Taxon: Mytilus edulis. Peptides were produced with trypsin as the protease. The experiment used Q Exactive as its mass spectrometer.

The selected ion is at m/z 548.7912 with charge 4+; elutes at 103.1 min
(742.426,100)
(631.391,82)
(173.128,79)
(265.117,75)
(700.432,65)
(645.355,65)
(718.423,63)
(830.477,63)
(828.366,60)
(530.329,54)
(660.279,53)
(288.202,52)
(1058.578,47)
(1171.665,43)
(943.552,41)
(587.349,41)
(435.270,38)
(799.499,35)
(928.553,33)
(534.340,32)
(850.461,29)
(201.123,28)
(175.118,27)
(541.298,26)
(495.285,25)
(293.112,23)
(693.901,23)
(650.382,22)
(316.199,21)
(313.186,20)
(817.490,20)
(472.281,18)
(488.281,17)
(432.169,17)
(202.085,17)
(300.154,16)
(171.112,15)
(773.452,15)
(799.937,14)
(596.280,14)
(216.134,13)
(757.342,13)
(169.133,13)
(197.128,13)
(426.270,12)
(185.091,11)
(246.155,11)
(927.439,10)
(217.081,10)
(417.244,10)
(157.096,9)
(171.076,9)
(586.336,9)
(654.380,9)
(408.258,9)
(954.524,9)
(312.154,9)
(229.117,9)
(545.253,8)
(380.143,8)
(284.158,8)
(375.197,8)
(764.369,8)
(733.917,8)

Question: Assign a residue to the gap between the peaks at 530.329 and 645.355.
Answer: Here the gap is 115.026, a match for aspartate (D) with its residue mass of 115.027.

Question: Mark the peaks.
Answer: y1 (175.118), y2 (288.202), y3 (417.244), y4 (530.329), y5 (645.355), y6 (773.452), y7 (830.477), y8 (943.552), y8 2+ (472.281), y9 (1058.578), y10 (1171.665), y10 2+ (586.336), y11 2+ (650.382), y12 2+ (693.901), y13 2+ (742.426), y13 3+ (495.285), y14 2+ (799.937), y15 2+ (850.461), b2 (293.112), b3 (380.143), y13-NH3 2+ (733.917), a2 (265.117), internal PS-CO (157.096), internal LG (171.112), internal SL-CO (173.128), internal PS (185.091), internal SL (201.123), internal SK (216.134), internal ES (217.081), internal LD (229.117), internal PSK (313.186), internal PSKL (426.270), internal PSKLD (541.298), internal PSKLDL (654.380)

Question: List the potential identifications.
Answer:
- YESLTDPSKLDLGKDLEIR (0.99)

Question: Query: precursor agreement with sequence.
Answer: Compared with the calculated m/z (548.7916), the error amounts to -0.7 ppm.

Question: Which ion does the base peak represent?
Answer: The ion y13 2+ accounts for m/z 742.426: the last 13 residues (PSKLDLGKDLEIR), charge 2+.

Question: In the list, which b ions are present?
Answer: b2 and b3.

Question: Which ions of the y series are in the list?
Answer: y1, y2, y3, y4, y5, y6, y7, y8, y9, y10, y11, y12, y13, y14 and y15.